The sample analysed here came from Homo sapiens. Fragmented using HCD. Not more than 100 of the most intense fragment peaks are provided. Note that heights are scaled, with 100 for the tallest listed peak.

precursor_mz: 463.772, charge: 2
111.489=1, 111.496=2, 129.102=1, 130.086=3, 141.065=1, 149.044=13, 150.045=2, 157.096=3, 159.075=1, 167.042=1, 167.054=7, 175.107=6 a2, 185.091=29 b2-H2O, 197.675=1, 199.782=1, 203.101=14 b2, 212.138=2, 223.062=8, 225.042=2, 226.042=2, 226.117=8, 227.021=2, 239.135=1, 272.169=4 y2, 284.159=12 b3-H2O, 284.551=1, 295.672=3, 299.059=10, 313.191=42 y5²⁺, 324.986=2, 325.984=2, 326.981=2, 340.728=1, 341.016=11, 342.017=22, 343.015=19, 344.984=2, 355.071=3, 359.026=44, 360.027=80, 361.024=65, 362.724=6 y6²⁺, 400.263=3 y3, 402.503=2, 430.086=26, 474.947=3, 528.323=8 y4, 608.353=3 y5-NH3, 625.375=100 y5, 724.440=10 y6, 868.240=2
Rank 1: TTVPQKPR (confident, 99%)
Mods: none
Monoisotopic mass: 925.5345 Da
Backbone bonds with an ion: 5 of 7
From protein: Polymerase delta-interacting protein 3 (POLDIP3, Q9BY77)
Protein positions: 105-112
Species: Homo sapiens